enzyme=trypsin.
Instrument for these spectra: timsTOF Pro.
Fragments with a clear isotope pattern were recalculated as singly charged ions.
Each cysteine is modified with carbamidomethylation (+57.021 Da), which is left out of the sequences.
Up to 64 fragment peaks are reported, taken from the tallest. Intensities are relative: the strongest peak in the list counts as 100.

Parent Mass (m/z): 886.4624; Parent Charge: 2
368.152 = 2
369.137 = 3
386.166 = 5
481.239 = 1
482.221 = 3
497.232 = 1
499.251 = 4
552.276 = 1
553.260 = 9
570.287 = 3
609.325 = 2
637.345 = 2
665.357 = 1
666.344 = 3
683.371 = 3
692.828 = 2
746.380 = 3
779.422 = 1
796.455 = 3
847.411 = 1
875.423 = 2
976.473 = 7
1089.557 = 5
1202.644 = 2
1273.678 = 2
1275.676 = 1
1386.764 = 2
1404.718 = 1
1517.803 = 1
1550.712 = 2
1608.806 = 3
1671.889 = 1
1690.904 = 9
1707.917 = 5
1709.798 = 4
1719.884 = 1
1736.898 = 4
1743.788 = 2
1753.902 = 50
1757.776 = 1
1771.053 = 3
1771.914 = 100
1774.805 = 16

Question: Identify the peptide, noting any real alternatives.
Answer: QQEIALITEHLM[Oxidation]TTK (confident)

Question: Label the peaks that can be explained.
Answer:
| m/z | ion |
|---|---|
| 368.152 | b3-18 |
| 369.137 | b3-17 |
| 386.166 | b3 |
| 481.239 | b4-18 |
| 482.221 | b4-17 |
| 499.251 | b4 |
| 552.276 | b5-18 |
| 553.260 | b5-17 |
| 570.287 | b5 |
| 609.325 | y5 |
| 637.345 | y11^2 |
| 665.357 | b6-18 |
| 666.344 | b6-17 |
| 683.371 | b6 |
| 746.380 | y6 |
| 779.422 | b7-17 |
| 796.455 | b7 |
| 875.423 | y7 |
| 976.473 | y8 |
| 1089.557 | y9 |
| 1202.644 | y10 |
| 1273.678 | y11 |
| 1386.764 | y12 |
| 1771.914 | prec |

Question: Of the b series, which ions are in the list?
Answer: b3, b4, b5, b6 and b7.

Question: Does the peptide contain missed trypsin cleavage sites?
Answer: No, none.